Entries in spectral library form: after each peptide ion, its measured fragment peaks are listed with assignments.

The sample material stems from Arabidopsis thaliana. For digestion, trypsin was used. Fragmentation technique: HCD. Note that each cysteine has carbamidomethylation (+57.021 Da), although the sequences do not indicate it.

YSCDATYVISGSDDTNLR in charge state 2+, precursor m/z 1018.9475
175.120 = 0.07 y1, 178.218 = 1.00, 178.238 = 0.40, 194.155 = 0.04, 197.682 = 0.04, 212.335 = 0.04,
224.187 = 0.04, 248.073 = 0.04 internal-SC, 270.991 = 0.04, 276.065 = 0.08 internal-CD, 363.097 = 0.08 internal-SCD, 503.294 = 0.20 y4,
526.162 = 0.07 b4, 618.322 = 0.12 y5, 680.233 = 0.05 b6-18, 698.253 = 0.06 b6, 702.487 = 0.05, 877.398 = 0.24 y8,
964.432 = 0.54 y9, 1060.536 = 0.05, 1077.516 = 0.64 y10, 1176.582 = 0.43 y11, 1339.645 = 0.31 y12, 1440.689 = 0.22 y13,
1511.752 = 0.07 y14, 1512.734 = 0.10
ID confidence: 99%

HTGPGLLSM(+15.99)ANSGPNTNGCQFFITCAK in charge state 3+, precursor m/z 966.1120
158.289 = 0.01, 175.119 = 0.02, 178.082 = 0.02, 178.130 = 0.02, 178.162 = 0.03, 178.179 = 0.04,
178.195 = 0.08, 178.211 = 0.32, 178.233 = 1.00, 178.252 = 0.07, 178.268 = 0.03, 178.284 = 0.04,
178.300 = 0.02, 178.317 = 0.02, 184.108 = 0.02, 199.181 = 0.03, 212.103 = 0.03 internal-GPG, 215.139 = 0.02,
218.148 = 0.03 y2, 239.114 = 0.03 b2, 295.139 = 0.02 internal-PNT-18, 313.151 = 0.02 internal-PNT, 378.182 = 0.09 y3, 461.233 = 0.02,
479.229 = 0.15 y4, 535.298 = 0.02 a6, 563.299 = 0.04 b6, 564.294 = 0.02, 592.315 = 0.05 y5, 602.366 = 0.02,
643.294 = 0.02, 649.368 = 0.03, 658.368 = 0.04 b7-18, 676.381 = 0.06 b7, 688.367 = 0.02, 739.382 = 0.08 y6,
745.400 = 0.02 b8-18, 820.868 = 0.03 y14-17^2+, 886.449 = 0.07 y7, 910.439 = 0.05 b9, 933.399 = 0.03 b19-17^2+, 981.473 = 0.04 b10,
1014.507 = 0.04 y8, 1095.523 = 0.04 b11, 1118.548 = 0.03, 1163.601 = 0.06, 1174.533 = 0.03 y9, 1175.555 = 0.06,
1182.538 = 0.03 b12, 1183.522 = 0.02, 1221.558 = 0.04 b13-18, 1231.560 = 0.08 y10, 1239.575 = 0.06 b13, 1240.600 = 0.03,
1345.598 = 0.04 y11, 1446.656 = 0.03 y12, 1542.743 = 0.02
ID confidence: 99%